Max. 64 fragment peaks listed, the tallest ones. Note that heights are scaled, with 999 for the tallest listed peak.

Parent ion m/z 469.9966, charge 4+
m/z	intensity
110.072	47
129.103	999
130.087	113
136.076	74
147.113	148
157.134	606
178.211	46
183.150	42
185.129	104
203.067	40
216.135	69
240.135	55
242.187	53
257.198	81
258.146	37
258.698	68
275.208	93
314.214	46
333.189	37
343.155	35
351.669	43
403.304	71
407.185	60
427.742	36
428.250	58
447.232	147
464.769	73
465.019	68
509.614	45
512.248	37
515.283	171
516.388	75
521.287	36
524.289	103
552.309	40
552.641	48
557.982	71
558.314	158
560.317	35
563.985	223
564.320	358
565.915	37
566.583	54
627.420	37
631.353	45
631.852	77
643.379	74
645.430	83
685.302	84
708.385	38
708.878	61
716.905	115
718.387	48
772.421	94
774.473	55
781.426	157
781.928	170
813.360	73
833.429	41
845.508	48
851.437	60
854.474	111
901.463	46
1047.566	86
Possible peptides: no reliable match
Measured neutral mass: 1875.957 Da

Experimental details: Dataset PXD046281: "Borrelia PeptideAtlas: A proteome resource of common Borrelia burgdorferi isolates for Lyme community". The sample material stems from Borreliella burgdorferi. The sample: run type: fraction series; strain: B31-5A4; extract: total proteome, high pH reversed-phase fractionation; fraction: fraction 7.